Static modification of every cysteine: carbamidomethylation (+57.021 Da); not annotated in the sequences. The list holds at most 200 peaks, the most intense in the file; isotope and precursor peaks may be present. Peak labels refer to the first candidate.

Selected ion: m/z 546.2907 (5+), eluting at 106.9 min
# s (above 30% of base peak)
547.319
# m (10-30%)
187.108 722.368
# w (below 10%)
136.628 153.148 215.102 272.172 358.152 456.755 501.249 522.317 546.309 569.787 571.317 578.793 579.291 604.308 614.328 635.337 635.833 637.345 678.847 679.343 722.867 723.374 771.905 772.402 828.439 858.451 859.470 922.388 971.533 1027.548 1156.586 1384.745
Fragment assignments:
187.108 → a2
215.102 → b2
272.172 → y2
456.755 → y7++
501.249 → internal-LSYH
522.317 → y4
569.787 → y9-H2O++
578.793 → y9++
579.291 → y9++ iso1
635.337 → y10++
635.833 → y10++ iso1
637.345 → y5
678.847 → y11++
679.343 → y11++ iso1
722.368 → y12++
722.867 → y12++ iso1
723.374 → y12++ iso2
771.905 → y13++
772.402 → y13++ iso1
828.439 → b7
1027.548 → y8
1156.586 → y9
ID: DVLSYHIPFLVSSIEDFKDHIPR - near certain, 99%
Modifications: none; Mass error: +3.8 ppm; Intensity explained: 41%; Bond coverage: 12 of 22; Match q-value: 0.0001; Protein: Nck-associated protein 1 (Nckap1, P55161); Location: 926-948; Precursor neutral mass: 2726.417 Da; Order not shown by the fragments: D1-V2, L3-I7, P8-L10, F17-K18, H20-I21, P22-R23

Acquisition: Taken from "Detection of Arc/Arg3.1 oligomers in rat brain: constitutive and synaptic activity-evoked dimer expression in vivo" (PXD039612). The sample was taken from Rattus norvegicus. Digestion protease: trypsin. The instrument was Orbitrap Exploris 480, and the fragmentation method was HCD.